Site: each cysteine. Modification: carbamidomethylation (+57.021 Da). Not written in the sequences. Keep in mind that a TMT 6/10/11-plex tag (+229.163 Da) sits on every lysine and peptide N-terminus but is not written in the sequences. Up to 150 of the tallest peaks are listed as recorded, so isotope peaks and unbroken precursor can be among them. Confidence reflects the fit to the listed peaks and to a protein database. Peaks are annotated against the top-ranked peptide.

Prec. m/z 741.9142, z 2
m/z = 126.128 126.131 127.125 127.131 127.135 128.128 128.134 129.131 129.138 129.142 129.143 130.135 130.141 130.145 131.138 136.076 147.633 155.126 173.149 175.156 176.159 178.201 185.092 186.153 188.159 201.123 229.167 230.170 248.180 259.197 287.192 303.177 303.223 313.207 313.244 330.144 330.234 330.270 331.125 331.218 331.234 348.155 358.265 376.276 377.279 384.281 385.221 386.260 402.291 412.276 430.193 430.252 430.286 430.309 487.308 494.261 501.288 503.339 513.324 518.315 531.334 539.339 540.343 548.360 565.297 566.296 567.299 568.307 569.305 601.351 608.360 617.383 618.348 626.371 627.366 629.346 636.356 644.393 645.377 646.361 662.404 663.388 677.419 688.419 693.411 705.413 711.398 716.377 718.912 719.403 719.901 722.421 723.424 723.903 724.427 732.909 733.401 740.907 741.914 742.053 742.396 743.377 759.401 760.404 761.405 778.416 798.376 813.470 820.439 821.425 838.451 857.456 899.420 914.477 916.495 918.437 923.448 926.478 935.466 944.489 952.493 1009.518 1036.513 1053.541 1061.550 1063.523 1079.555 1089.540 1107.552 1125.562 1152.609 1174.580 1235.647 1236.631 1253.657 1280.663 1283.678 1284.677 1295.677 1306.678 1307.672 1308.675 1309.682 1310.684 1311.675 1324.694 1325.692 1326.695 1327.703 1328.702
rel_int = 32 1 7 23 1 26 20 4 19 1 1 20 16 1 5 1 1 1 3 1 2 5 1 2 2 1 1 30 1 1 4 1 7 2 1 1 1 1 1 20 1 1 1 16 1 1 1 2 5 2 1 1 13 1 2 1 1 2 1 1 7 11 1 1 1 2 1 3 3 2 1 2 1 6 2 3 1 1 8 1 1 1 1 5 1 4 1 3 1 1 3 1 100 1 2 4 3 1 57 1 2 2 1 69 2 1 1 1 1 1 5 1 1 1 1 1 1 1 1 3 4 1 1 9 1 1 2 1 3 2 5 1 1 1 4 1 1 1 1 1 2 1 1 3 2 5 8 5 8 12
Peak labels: y1 +K 376.28; y2 +Y 539.34; y3 +S 626.37; y4 +P 723.42; y5 +D 838.45; y6 +N 952.49; y7 +T 1053.54; y8 +V 1152.61; b1 +T 331.22; b2 +V 430.29; b3 +T 531.33; b4 +N 645.38; b5 +D 760.40; b6 +P 857.46; b7 +S 944.49; b8 +Y 1107.55; y1-H2O 358.27; y3-H2O 608.36; y4-H2O 705.41; y5-H2O 820.44; y5-NH3 821.43; y6-NH3 935.47; y7-NH3 1036.51; b2-H2O 412.28; b3-H2O 513.32; b4-H2O 627.37; b7-H2O 926.48; b8-H2O 1089.54; a1 303.22; a2 402.29; a3 503.34; a4 617.38; a7 916.50; a8 1079.56; precursor-H2O++ 732.91; precursor-NH3++ 733.40; precursor++ 741.91; internal-PS 185.09; internal-VT 201.12; internal-PSY-H2O 330.14; internal-TND 331.13; internal-PSY 348.16; internal-VTND 430.19; immonium Y 136.08; tag ion 230.17; tag reporter 126.13; tag reporter 126.13; tag reporter 127.13; tag reporter 127.13; tag reporter 127.14; tag reporter 128.13; tag reporter 128.13; tag reporter 129.13; tag reporter 129.14; tag reporter 129.14; tag reporter 129.14; tag reporter 130.14; tag reporter 130.14; tag reporter 130.15; tag reporter 131.14; y1 isotope 377.28; y2 isotope 540.34; y4 isotope 724.43; b5 isotope 761.41
Best match: TVTNDPSYK (99%)
Chemical formula: C60[13C]8H109N13[15N]2O21
Precursor mass error: +0.5 ppm
Cleavages seen: 8 of 8
From protein: UDP-glucuronosyltransferase (Ugt2b34, Q8K154)
Taxon: Mus musculus
Stretches of unproven order: none

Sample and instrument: The sample under study is from Mus musculus. Experimental condition: run type: fraction series; material: liver; genotype: Hlcs floxed; time: 24 h fasted; tmt mix: eGFP-injected control and iCre-injected Hlcs liver knockout; fraction: 13. Digestion of the proteins employed trypsin. Fragmentation: HCD; instrument: Orbitrap Fusion Lumos.